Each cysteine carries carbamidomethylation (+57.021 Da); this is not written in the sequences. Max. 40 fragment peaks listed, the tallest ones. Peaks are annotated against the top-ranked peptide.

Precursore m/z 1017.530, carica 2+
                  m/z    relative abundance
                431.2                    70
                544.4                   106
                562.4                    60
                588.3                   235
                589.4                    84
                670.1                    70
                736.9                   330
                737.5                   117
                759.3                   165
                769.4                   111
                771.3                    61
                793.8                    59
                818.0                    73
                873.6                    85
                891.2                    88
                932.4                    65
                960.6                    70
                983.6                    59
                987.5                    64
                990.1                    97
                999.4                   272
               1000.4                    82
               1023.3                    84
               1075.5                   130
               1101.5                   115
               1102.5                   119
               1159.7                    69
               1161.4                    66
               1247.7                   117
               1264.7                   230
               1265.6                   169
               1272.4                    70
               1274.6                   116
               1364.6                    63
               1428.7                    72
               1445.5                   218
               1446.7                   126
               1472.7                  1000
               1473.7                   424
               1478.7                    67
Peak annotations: y16 1472.7, y16 13C 1473.7, y16^2 736.9, a8 759.3, y11 1075.5, y13 1247.7, b8-18 769.4, y5 or b5-18 544.4, y10 960.6, y8-18 771.3, b5 562.4, y17^2 793.8
Rank 1: YALTIPGATAN[Deamidated]GNSGTLVNAK
Match probability: 80%

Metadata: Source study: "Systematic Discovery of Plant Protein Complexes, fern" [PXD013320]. Species of origin: Ceratopteris richardii. Native protein complexes of fern (Ceratopteris richardii) frond extract were separated by size exclusion chromatography to profile co-fractionating proteins. Runs are consecutive fractions of a single separation, with no treatment comparison. Sample details: run type: fraction series; material: frond extract; extract: native extract, size exclusion chromatography. Cleavage enzyme: trypsin. Acquisition was done on Orbitrap Fusion. Expect fragment mass errors of up to 0.5 m/z.